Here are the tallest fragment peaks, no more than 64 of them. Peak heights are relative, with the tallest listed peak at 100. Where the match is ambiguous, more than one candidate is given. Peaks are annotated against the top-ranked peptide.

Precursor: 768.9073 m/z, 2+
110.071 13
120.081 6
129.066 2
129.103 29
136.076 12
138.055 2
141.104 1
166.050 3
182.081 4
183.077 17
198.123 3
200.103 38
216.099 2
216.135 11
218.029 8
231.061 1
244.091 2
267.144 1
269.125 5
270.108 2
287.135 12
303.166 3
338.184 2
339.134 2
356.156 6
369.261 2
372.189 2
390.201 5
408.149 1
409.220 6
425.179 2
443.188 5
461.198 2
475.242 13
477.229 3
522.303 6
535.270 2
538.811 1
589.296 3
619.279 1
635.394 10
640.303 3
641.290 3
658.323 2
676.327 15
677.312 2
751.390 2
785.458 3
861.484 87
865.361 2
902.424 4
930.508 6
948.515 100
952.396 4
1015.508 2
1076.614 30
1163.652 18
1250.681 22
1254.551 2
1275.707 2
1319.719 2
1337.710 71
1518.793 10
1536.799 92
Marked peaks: 182.081 = y1+ +Y | 338.184 = y2+ +R | 409.220 = y3+ +A | 522.303 = y4+ +L | 635.394 = y5+ +L | 861.484 = y7+ +PE | 948.515 = y8+ +S | 1076.614 = y9+ +K | 538.811 = y9++ | 1163.652 = y10+ +S | 1250.681 = y11+ +S | 1337.710 = y12+ +S | 200.103 = b2+ +AQ | 287.135 = b3+ +S | 461.198 = b5+ +SS | 589.296 = b6+ +K | 676.327 = b7+ +S | 902.424 = b9+ +PE | 1015.508 = b10+ +L | 930.508 = y8-H2O+ | 183.077 = b2-NH3+ | 269.125 = b3-H2O+ | 270.108 = b3-NH3+ | 356.156 = b4-H2O+ | 443.188 = b5-H2O+ | 658.323 = b7-H2O+ | 1536.799 = p+ | 198.123 = internal SK-H2O | 216.099 = internal QS | 216.135 = internal SK | 303.166 = internal SSK | 390.201 = internal SSSK | 136.076 = imm Y
Top hit: AQSSSKSPELLARY
How sure: 99%
Modifications: none | Theoretical neutral mass: 1535.7944 Da | Matched intensity: 82% | Bond coverage: 11 of 13 | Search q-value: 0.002 | Source protein: Cullin-1 (CUL1, Q13616) | Organism: Homo sapiens | Precursor neutral mass: 1535.800 Da

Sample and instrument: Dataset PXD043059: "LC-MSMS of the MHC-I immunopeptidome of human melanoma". Sample: Homo sapiens. Experimental condition: extract: MHC class I immunoprecipitated peptides. Prep note: protease digestion skipped. Instrument = orbitrap.